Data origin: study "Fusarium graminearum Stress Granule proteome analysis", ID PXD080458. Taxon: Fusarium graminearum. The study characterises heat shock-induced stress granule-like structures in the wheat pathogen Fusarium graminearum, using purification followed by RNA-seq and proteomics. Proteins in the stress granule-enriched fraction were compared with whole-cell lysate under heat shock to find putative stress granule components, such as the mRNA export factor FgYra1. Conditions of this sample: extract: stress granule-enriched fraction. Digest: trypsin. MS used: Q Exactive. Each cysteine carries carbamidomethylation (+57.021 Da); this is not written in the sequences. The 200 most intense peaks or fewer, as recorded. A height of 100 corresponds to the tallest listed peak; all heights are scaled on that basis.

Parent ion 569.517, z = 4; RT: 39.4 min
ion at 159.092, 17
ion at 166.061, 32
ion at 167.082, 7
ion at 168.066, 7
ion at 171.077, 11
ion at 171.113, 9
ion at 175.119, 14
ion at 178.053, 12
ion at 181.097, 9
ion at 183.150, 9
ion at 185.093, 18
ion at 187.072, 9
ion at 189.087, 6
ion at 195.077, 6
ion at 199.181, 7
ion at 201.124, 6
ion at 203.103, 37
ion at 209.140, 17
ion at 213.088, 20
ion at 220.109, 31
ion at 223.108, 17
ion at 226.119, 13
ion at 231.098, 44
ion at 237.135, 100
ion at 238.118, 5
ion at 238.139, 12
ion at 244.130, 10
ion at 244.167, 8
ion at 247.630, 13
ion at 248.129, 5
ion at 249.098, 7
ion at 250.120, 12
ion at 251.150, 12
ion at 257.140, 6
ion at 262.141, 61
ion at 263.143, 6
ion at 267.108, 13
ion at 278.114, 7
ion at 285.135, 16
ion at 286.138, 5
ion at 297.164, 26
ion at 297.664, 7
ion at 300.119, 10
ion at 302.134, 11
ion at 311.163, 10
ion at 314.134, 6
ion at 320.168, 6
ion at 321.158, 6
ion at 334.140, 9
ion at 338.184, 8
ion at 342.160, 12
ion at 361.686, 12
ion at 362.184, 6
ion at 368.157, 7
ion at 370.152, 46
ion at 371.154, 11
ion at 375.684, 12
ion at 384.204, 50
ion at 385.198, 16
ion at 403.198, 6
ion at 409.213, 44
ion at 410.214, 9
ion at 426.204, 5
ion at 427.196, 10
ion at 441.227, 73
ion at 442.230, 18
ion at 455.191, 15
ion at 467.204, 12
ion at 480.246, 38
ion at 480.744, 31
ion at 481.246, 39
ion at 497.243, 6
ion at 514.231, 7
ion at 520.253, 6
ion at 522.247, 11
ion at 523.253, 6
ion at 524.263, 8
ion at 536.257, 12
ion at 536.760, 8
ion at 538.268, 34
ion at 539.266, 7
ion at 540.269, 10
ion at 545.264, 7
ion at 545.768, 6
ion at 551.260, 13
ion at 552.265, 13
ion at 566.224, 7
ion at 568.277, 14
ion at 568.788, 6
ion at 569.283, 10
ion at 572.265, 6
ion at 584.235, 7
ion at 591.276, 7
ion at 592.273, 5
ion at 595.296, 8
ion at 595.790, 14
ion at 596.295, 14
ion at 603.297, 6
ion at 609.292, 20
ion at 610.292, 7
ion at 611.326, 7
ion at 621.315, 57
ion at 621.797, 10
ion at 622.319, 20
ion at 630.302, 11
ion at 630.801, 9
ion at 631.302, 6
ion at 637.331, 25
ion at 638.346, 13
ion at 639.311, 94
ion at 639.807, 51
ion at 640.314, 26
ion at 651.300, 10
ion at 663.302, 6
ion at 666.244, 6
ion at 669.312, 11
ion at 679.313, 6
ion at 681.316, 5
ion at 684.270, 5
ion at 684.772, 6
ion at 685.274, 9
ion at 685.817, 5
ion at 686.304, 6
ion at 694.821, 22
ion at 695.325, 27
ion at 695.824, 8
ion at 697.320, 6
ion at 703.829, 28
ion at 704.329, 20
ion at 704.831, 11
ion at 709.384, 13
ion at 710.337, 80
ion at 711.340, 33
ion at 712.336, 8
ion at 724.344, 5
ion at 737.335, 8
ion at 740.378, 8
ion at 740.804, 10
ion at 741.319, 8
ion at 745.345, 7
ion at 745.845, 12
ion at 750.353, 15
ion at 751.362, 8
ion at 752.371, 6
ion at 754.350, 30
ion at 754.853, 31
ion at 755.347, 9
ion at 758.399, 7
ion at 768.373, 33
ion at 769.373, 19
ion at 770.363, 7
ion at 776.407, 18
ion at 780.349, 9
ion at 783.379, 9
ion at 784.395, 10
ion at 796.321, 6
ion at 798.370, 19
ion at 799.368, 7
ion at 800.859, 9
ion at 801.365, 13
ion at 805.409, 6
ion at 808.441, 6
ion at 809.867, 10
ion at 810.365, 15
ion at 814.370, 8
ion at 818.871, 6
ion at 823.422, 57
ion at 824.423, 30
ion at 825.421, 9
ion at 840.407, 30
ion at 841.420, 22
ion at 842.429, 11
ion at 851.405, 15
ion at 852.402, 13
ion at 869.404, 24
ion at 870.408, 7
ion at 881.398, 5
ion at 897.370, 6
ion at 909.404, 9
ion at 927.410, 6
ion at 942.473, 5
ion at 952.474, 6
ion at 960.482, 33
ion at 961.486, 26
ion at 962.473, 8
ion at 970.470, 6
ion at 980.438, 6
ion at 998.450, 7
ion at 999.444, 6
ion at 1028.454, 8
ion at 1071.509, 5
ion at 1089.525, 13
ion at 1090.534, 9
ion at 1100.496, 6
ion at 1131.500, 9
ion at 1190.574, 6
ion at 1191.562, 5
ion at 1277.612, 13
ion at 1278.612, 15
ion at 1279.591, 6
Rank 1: VHFGPTETESTEHLTEAFDK (confident, 99%)
Mods: none; Chemical formula: C100H147N25O36; Calculated mass: 2274.0441 Da; Explained intensity: 61%; Protein match: ACT domain-containing protein (FUG_LOCUS237157, A0A2H3H4M6); Protein's organism: Gibberella zeae; Order taken from the database: V1-H2, P5-T6, D19-K20
Ion assignments: 262.14 -> y2; 409.21 -> y3; 480.25 -> y4; 609.29 -> y5; 710.34 -> y6; 823.42 -> y7; 960.48 -> y8; 1089.53 -> y9; 545.26 -> y9(2+); 1190.57 -> y10; 595.79 -> y10(2+); 1277.61 -> y11; 639.31 -> y11(2+); 703.83 -> y12(2+); 754.35 -> y13(2+); 818.87 -> y14(2+); 237.14 -> b2; 384.20 -> b3; 441.23 -> b4; 320.17 -> b6(2+); 768.37 -> b7; 244.13 -> y2-H2O; 591.28 -> y5-H2O; 805.41 -> y7-H2O; 942.47 -> y8-H2O; 1071.51 -> y9-H2O; 536.26 -> y9-H2O(2+); 630.30 -> y11-H2O(2+); 694.82 -> y12-H2O(2+); 745.35 -> y13-H2O(2+); 745.85 -> y13-NH3(2+); 809.87 -> y14-H2O(2+); 810.37 -> y14-NH3(2+); 909.40 -> y16-NH3(2+); 621.32 -> b6-H2O; 311.16 -> b6-H2O(2+); 750.35 -> b7-H2O; 375.68 -> b7-H2O(2+); 851.41 -> b8-H2O; 426.20 -> b8-H2O(2+); 209.14 -> a2; 740.38 -> a7; 171.08 -> ST-H2O internal; 189.09 -> ST internal; 203.10 -> TE-CO internal; 213.09 -> TE-H2O internal; 231.10 -> TE internal; 249.10 -> EH-H2O internal; 251.15 -> HL internal; 257.14 -> HF-CO internal; 267.11 -> EH internal; 285.14 -> HF internal; 302.13 -> TEA internal; 334.14 -> AFD internal; 342.16 -> HFG internal; 368.16 -> TEH internal; 403.20 -> FGPT internal; 455.19 -> STEH internal; 481.25 -> TEHL internal; 238.14 -> b2 M+1; 263.14 -> y2 M+1; 286.14 -> HF internal M+1; 410.21 -> y3 M+1; 442.23 -> b4 M+1; 536.76 -> y9-H2O(2+) M+1; 545.77 -> y9(2+) M+1; 596.30 -> y10(2+) M+1; 610.29 -> y5 M+1; 622.32 -> b6-H2O M+1; 630.80 -> y11-H2O(2+) M+1; 631.30 -> y11-H2O(2+) M+2; 639.81 -> y11(2+) M+1; 640.31 -> y11(2+) M+2; 695.33 -> y12-H2O(2+) M+1; 695.82 -> y12-H2O(2+) M+2; 704.33 -> y12(2+) M+1; 704.83 -> y12(2+) M+2; 711.34 -> y6 M+1; 712.34 -> y6 M+2; 751.36 -> b7-H2O M+1; 752.37 -> b7-H2O M+2; 754.85 -> y13(2+) M+1; 769.37 -> b7 M+1; 824.42 -> y7 M+1; 825.42 -> y7 M+2; 852.40 -> b8-H2O M+1; 961.49 -> y8 M+1; 1090.53 -> y9 M+1; 1278.61 -> y11 M+1
Looks chimeric with: GHEGAVWCVAWAHPK (3+, m/z 568.94): 244.17 -> y2; 551.26 -> b6; 638.35 -> y5; 709.38 -> y6; 737.34 -> b7; 897.37 -> b8